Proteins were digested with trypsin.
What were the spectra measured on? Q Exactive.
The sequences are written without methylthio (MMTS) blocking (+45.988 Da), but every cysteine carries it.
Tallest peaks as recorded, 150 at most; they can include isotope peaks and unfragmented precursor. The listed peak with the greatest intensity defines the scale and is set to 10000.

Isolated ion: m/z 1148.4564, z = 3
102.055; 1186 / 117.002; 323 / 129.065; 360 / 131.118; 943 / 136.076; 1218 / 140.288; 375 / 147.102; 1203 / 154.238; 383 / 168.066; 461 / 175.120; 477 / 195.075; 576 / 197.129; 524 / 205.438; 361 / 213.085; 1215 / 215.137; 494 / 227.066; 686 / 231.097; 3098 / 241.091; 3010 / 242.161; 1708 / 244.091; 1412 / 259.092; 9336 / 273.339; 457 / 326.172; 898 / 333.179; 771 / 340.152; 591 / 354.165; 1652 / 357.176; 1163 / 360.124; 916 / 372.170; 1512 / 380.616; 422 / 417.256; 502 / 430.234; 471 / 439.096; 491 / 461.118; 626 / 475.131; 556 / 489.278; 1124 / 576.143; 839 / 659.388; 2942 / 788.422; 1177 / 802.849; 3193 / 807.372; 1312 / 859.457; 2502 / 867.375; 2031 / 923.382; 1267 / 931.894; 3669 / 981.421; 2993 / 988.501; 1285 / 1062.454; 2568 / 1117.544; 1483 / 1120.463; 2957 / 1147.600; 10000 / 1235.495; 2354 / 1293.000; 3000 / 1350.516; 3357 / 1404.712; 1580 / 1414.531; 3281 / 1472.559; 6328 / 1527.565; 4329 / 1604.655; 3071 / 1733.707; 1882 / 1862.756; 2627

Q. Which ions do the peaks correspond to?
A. y3 +GEK = 333.179; y4 +R = 489.278; y6 +GI = 659.388; y7 +E = 788.422; y8 +A = 859.457; y8²⁺ = 430.234; y9 +E = 988.501; y10 +E = 1117.544; y15²⁺ = 802.849; y16 +E = 1733.707; y16²⁺ = 867.375; y17 +E = 1862.756; y17²⁺ = 931.894; y18²⁺ +V = 981.421; y20²⁺ +DY = 1120.463; y22²⁺ +DD = 1235.495; y23²⁺ +D = 1293.000; y24²⁺ +D = 1350.516; y26²⁺ +DE = 1472.559; b2 +EE = 259.092; b3 +I = 372.170; y17-NH3²⁺ = 923.382; y27-H2O²⁺ = 1527.565; b3-H2O = 354.165; a1 = 102.055; a2 = 231.097; QD internal = 244.091; IQD internal = 357.176; DEDD internal = 475.131; imm. Y = 136.076

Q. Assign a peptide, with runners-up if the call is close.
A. EEIQDEDDDDDYVEEGGDEEEEAEGIRGEK (confidence 99%)

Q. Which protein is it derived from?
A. Acidic leucine-rich nuclear phosphoprotein 32 family member E (ANP32E, Q5F4A3), residues 213 to 242.